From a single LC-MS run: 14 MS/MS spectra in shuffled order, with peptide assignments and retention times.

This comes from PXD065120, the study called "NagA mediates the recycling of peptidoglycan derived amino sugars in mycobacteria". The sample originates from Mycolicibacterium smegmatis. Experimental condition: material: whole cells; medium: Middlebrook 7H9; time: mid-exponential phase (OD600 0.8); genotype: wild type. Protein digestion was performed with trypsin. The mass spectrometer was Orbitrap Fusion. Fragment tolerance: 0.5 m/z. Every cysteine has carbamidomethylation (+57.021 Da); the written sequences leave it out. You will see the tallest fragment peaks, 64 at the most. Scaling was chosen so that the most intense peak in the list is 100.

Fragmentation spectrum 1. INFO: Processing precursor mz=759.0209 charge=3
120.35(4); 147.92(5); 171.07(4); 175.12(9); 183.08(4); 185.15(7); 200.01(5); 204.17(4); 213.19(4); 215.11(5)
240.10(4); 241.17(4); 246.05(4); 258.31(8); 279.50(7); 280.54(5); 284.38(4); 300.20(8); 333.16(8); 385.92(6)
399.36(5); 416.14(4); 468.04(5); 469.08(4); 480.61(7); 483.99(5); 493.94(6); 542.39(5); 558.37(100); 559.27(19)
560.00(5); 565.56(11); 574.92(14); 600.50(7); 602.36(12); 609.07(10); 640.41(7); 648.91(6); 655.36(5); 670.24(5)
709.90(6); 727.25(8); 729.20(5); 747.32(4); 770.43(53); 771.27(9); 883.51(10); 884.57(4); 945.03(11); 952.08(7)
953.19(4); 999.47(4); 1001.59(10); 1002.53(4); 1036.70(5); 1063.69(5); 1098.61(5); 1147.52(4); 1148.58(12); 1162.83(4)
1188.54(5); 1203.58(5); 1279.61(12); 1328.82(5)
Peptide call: GFQSIHESDM(+15.99)MLLPDPNTAR
Reliability: 98%
Alternatives: none in contention
Annotation:
175.12: y1
333.16: b3
385.92: y7(2+)
558.37: y5
559.27: y5 iso1
574.92: b10(2+)
640.41: b11(2+)
655.36: y6-H2O
670.24: b6
770.43: y7
771.27: y7 iso1
883.51: y8
884.57: y8 iso1
1001.59: b9
1002.53: b9 iso1
1148.58: b10
1279.61: b11
Elution time: 62.9 minutes

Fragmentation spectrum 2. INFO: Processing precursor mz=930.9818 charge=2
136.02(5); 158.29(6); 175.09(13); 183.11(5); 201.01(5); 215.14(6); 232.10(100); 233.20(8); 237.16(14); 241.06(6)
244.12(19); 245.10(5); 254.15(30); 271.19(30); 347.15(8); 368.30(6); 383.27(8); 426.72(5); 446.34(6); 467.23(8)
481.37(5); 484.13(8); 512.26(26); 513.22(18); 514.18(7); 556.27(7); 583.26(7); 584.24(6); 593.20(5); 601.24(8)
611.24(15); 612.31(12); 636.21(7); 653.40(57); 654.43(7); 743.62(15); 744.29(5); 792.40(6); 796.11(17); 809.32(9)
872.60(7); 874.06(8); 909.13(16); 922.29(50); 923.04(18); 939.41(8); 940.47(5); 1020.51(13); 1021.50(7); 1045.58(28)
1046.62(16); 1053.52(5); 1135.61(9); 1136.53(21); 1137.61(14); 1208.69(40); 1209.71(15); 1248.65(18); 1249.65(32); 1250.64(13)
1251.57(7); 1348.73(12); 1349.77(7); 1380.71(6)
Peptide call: NRPLGDGVITGYGTIDGR
Reliability: 99%
Alternatives: none in contention
Annotation:
136.02: imm(Y)
175.09: y1
215.14: y2-NH3
232.10: y2
254.15: b2-NH3
271.19: b2
347.15: y3
368.30: b3
481.37: b4
512.26: b10(2+)
601.24: y6-NH3
636.21: b6-NH3
653.40: b6
654.43: b6 iso1
792.40: b8-NH3
796.11: y16(2+)
809.32: b8
874.06: y17(2+)
922.29: p-H2O(2+)
939.41: y9
940.47: y9 iso1
1208.69: y12
1209.71: y12 iso1
1380.71: y14
Elution time: 52.9 minutes

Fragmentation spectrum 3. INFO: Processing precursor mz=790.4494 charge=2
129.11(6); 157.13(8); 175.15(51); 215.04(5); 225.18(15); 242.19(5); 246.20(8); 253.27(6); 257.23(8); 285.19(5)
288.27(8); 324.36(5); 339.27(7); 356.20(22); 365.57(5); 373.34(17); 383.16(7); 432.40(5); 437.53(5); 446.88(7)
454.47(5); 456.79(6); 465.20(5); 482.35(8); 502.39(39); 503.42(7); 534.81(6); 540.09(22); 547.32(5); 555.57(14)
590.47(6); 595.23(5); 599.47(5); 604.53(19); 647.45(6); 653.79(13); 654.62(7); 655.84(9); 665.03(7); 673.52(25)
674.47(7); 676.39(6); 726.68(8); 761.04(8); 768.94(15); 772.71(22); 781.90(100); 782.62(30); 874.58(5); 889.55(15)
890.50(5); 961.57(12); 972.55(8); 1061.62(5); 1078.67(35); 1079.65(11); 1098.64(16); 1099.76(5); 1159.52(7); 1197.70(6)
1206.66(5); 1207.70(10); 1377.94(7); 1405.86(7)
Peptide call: RLIVHSSVADEVVR
Reliability: 99%
Alternatives: none in contention
Annotation:
129.11: a1
157.13: y1-H2O
175.15: y1
242.19: a2
253.27: b2-NH3
257.23: y2-NH3
356.20: y3-NH3
373.34: y3
446.88: b8(2+)
454.47: a4
482.35: b4
502.39: y4
503.42: y4 iso1
540.09: b10(2+)
604.53: b11(2+)
655.84: y12(2+)
781.90: p-H2O(2+)
961.57: y9
1061.62: b10-NH3
1078.67: b10
1079.65: b10 iso1
1098.64: y10
1099.76: y10 iso1
1197.70: y11
1207.70: b11
1377.94: a13
Elution time: 32.7 minutes

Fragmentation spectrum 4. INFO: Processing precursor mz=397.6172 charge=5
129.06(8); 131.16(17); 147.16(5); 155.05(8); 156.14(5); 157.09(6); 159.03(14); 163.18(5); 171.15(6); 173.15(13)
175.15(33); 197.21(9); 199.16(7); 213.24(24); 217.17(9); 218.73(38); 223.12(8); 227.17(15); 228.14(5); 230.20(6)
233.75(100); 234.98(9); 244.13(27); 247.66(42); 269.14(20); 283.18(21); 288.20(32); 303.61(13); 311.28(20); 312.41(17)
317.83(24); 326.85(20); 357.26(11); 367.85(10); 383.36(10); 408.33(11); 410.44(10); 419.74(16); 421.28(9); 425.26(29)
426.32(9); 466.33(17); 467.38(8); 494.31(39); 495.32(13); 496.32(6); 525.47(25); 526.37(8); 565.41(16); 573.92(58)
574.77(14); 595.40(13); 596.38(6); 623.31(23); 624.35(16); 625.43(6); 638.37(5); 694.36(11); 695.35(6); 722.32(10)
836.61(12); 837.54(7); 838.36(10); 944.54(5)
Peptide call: SRLHASADPGRPTNVHLR
Reliability: 99%
Alternatives: none in contention
Annotation:
157.09: y1-H2O
175.15: y1
213.24: y3(2+)
227.17: b2-NH3
244.13: b2
247.66: b4(2+)
283.18: b5(2+)
288.20: y2
326.85: b6(2+)
357.26: b3
419.74: b8(2+)
425.26: y3
426.32: y3 iso1
466.33: a4
494.31: b4
495.32: b4 iso1
525.47: y9(2+)
565.41: b5
573.92: y10(2+)
623.31: b12(2+)
638.37: y5
836.61: y7
837.54: y7 iso1
838.36: b8
Elution time: 23.3 minutes

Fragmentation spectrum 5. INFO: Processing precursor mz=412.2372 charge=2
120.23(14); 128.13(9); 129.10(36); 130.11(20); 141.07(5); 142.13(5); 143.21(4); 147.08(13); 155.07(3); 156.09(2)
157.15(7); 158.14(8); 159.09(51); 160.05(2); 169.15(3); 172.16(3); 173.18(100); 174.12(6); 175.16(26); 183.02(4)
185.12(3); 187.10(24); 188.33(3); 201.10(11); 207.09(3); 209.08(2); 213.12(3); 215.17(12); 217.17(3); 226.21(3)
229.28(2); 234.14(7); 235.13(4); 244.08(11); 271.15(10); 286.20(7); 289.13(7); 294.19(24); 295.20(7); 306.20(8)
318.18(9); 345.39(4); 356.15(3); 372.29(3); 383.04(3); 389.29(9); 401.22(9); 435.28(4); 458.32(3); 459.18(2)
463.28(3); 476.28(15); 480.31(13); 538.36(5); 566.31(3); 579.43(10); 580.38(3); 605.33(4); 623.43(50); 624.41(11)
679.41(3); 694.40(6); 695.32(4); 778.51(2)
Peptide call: SIFSTLR
Reliability: 95%
Alternatives: none in contention
Annotation:
120.23: imm(F)
157.15: y1-H2O
158.14: y1-NH3
173.18: a2
175.16: y1
201.10: b2
271.15: y2-NH3
372.29: y3-NH3
389.29: y3
435.28: b4
458.32: y4-H2O
476.28: y4
605.33: y5-H2O
623.43: y5
624.41: y5 iso1
Elution time: 49.2 minutes

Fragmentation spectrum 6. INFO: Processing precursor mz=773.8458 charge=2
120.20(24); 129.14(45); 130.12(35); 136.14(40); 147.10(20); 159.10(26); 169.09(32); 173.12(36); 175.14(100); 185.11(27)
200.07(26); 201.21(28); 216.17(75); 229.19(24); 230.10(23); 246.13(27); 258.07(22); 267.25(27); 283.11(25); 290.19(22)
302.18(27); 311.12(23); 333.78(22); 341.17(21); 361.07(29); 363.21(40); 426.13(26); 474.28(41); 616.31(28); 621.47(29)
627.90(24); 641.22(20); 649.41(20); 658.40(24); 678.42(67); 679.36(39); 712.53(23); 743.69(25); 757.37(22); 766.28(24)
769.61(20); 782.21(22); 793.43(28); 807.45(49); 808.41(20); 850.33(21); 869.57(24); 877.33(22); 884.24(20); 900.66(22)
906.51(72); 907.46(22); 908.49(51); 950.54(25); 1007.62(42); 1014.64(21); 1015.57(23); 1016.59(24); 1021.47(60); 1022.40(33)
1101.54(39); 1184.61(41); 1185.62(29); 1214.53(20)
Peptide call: SQM(+15.99)YDVEGFLADR
Reliability: 99%
Alternatives: none in contention
Annotation:
120.20: imm(F)
136.14: imm(Y)
175.14: y1
216.17: b2
290.19: y2
363.21: b3
474.28: y4
621.47: y5
641.22: b5
678.42: y6
807.45: y7
808.41: y7 iso1
906.51: y8
907.46: y8 iso1
1021.47: y9
1022.40: y9 iso1
1184.61: y10
1185.62: y10 iso1
Elution time: 74.2 minutes

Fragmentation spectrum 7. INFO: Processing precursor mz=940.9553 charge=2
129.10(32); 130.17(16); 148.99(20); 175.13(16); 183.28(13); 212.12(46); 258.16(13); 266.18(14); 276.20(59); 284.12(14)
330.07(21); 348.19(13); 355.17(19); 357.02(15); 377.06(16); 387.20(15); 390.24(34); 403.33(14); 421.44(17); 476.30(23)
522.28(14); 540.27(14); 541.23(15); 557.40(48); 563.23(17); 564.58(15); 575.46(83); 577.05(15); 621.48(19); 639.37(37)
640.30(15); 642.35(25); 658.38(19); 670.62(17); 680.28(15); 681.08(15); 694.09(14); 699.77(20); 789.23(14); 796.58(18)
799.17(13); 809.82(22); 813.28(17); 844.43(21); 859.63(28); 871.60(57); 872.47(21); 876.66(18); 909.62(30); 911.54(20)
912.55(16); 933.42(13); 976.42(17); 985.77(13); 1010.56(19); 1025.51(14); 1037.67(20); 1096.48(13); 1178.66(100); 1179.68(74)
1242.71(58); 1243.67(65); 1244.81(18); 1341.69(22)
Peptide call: VTM(+15.99)KYPAVWM(+15.99)TGEHAK
Reliability: 95%
Alternatives: none in contention
Annotation:
129.10: y1-H2O
183.28: b2-H2O
330.07: b3-H2O
348.19: b3
355.17: y3
476.30: b4
541.23: y5
621.48: b5-H2O
639.37: b5
640.30: b5 iso1
642.35: y6
789.23: y7
1242.71: y11
Elution time: 30.3 minutes

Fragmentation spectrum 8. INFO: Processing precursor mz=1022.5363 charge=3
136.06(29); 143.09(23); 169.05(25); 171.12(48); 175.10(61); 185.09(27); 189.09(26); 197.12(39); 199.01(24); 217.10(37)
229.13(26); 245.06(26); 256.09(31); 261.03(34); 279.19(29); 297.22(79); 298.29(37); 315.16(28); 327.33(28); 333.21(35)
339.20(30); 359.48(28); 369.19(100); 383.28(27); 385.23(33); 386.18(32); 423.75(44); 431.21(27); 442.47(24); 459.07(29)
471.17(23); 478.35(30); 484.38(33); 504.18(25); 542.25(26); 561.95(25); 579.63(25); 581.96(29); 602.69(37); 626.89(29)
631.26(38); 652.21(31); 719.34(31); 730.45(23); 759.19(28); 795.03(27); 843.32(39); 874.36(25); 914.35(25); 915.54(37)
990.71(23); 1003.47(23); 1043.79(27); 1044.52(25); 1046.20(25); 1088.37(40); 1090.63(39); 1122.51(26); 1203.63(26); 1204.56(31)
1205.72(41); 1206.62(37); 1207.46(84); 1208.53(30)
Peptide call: AVAALAVEHDLLVITDEVYEALVFDGHR
Reliability: 99%
Alternatives: none in contention
Annotation:
136.06: imm(Y)
143.09: a2
171.12: b2
175.10: y1
185.09: y3(2+)
369.19: y3
484.38: y4
631.26: y5
652.21: b13(2+)
730.45: y6
759.19: b15(2+)
843.32: y7
914.35: y8
1090.63: b11
1203.63: b12
1206.62: y10
Elution time: 112.4 minutes

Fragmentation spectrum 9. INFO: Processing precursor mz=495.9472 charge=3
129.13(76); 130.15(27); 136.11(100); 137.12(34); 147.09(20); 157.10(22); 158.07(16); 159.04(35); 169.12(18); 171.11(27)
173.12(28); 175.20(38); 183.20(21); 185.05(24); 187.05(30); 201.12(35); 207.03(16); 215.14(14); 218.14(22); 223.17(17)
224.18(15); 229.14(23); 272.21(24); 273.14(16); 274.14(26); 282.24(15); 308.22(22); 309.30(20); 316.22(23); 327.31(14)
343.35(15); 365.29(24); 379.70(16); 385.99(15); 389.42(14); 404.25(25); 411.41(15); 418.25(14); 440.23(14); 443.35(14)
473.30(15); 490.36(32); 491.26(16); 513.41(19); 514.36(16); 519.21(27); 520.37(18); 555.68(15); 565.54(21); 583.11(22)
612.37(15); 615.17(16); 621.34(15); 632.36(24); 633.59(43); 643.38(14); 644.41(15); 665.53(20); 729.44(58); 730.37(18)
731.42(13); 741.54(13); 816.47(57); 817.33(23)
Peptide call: LSVELKSPLDTQR
Reliability: 99%
Alternatives: none in contention
Annotation:
157.10: y1-H2O
173.12: a2
175.20: y1
201.12: b2
272.21: a3
282.24: b3-H2O
365.29: y6(2+)
379.70: b7(2+)
404.25: y3
490.36: p-H2O(3+)
519.21: y4
632.36: y5
643.38: y11(2+)
729.44: y6
730.37: y6 iso1
816.47: y7
817.33: y7 iso1
Elution time: 51.7 minutes

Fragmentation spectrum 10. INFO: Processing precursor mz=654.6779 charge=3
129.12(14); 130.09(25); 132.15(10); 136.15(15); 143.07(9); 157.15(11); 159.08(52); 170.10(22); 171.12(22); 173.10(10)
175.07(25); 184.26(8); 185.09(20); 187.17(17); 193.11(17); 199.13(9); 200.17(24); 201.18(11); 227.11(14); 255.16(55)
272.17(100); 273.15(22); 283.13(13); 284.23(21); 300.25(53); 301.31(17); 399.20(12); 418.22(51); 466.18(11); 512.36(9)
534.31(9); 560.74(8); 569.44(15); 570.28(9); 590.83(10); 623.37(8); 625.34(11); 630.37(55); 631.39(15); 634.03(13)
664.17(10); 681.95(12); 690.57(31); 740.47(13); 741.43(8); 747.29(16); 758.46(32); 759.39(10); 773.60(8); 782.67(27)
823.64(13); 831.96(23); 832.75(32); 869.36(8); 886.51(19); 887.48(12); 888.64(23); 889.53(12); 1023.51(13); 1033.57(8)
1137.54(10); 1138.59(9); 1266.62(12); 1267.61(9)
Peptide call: WLVAILENHQQPDGSVR
Reliability: 99%
Alternatives: none in contention
Annotation:
157.15: y1-H2O
159.08: imm(W)
175.07: y1
272.17: a2
300.25: b2
399.20: b3
418.22: y4
512.36: y9(2+)
569.44: y10(2+)
630.37: y6
631.39: y6 iso1
634.03: y11(2+)
690.57: y12(2+)
740.47: y7-H2O
758.46: y7
759.39: y7 iso1
782.67: y14(2+)
831.96: y15(2+)
869.36: y8-NH3
886.51: y8
887.48: y8 iso1
888.64: y16(2+)
1023.51: y9
1137.54: y10
1138.59: y10 iso1
1266.62: y11
1267.61: y11 iso1
Elution time: 71.1 minutes

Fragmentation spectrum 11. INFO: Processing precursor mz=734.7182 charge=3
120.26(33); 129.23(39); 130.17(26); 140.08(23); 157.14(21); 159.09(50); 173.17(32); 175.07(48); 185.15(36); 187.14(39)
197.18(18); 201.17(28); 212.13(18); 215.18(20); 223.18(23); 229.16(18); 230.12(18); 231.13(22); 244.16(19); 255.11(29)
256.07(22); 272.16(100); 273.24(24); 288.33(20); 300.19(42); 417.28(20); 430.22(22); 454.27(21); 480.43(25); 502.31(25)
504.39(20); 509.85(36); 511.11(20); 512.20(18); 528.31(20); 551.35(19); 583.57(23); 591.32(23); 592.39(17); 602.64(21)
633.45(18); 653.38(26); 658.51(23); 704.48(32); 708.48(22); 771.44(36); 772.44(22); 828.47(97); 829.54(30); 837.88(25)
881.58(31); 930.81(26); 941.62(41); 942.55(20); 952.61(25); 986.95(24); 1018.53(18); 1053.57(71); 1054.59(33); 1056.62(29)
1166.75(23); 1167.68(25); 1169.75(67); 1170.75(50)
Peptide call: QTLGEAAVEHITTFLSSELR
Reliability: 99%
Alternatives: none in contention
Annotation:
120.26: imm(F)
157.14: y1-H2O
175.07: y1
212.13: b2-H2O
230.12: b2
288.33: y2
417.28: y3
504.39: y4
509.85: b10-H2O(2+)
591.32: y5
653.38: b7-H2O
658.51: y18(3+)
704.48: y6
837.88: y15(2+)
930.81: y17(2+)
952.61: y8
986.95: y18(2+)
1018.53: b10-H2O
1053.57: y9
1054.59: y9 iso1
1166.75: y10
Elution time: 106.1 minutes

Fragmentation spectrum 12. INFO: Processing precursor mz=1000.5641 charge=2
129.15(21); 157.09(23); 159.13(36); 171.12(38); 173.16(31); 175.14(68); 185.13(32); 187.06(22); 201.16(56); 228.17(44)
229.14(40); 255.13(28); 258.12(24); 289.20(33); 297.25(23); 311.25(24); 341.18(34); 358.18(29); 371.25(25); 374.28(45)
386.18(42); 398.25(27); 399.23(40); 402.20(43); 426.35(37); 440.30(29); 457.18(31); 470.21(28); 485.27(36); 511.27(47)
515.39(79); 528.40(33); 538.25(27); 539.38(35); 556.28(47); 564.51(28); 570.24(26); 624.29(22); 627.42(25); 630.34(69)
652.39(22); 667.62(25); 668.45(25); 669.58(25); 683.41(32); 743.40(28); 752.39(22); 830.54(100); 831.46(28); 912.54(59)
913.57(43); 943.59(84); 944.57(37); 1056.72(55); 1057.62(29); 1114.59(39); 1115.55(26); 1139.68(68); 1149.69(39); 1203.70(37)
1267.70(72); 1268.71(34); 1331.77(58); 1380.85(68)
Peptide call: AVGTNLLQM(+15.99)ILSIDLLNR
Reliability: 99%
Alternatives: none in contention
Annotation:
157.09: y1-H2O
171.12: b2
175.14: y1
228.17: b3
289.20: y2
311.25: b4-H2O
402.20: y3
515.39: y4
538.25: b6-H2O
556.28: b6
630.34: y5
652.39: b7-NH3
669.58: b7
743.40: y6
830.54: y7
831.46: y7 iso1
943.59: y8
1056.72: y9
1057.62: b10
1203.70: y10
1331.77: y11
Elution time: 109.6 minutes

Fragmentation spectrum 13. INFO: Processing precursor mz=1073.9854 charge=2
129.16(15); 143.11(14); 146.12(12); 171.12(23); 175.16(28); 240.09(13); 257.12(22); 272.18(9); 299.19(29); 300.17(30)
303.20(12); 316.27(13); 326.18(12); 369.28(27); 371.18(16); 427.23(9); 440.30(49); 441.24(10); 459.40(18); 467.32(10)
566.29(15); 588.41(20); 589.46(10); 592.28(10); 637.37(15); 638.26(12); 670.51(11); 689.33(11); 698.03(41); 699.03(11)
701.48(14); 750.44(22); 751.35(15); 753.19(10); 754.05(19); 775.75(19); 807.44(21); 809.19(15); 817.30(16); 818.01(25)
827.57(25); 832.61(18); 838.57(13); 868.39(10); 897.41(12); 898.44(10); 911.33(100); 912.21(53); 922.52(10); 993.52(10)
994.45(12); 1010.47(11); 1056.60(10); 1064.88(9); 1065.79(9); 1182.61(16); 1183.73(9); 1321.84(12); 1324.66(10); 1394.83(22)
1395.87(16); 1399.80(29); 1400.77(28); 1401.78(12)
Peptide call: IGELAGGPENTDADHDDAPPR
Reliability: 99%
Alternatives: none in contention
Annotation:
143.11: a2
171.12: b2
175.16: y1
272.18: y2 or a3
300.17: b3
369.28: y3
440.30: y4
441.24: y4 iso1
807.44: y7
832.61: y16(2+)
922.52: y8
993.52: y9
1064.88: p-H2O(2+)
Elution time: 34.0 minutes

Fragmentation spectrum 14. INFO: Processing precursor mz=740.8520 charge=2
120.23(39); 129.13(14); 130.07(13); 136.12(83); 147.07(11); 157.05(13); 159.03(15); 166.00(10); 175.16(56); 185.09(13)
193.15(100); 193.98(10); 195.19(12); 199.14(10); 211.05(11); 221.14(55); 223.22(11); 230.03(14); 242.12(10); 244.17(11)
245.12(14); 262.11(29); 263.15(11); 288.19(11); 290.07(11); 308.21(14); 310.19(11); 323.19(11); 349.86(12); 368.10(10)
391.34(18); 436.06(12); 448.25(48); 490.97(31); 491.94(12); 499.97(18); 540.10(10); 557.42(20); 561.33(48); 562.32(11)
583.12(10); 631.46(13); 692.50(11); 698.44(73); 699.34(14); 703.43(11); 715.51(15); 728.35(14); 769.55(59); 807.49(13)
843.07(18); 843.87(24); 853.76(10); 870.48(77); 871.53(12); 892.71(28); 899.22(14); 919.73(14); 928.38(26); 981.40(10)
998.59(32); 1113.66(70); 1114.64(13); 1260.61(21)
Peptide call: GYFDQTAHLWSR
Reliability: 99%
Alternatives: none in contention
Annotation:
120.23: imm(F)
136.12: imm(Y)
157.05: y1-H2O
159.03: imm(W)
175.16: y1
193.15: a2
221.14: b2
244.17: y2-H2O
245.12: y2-NH3
262.11: y2
368.10: b3
436.06: y7(2+)
448.25: y3
490.97: y8-H2O(2+)
499.97: y8(2+)
557.42: y9(2+)
561.33: y4
562.32: y4 iso1
698.44: y5
699.34: y5 iso1
769.55: y6
870.48: y7
871.53: y7 iso1
998.59: y8
1113.66: y9
1114.64: y9 iso1
1260.61: y10
Elution time: 65.2 minutes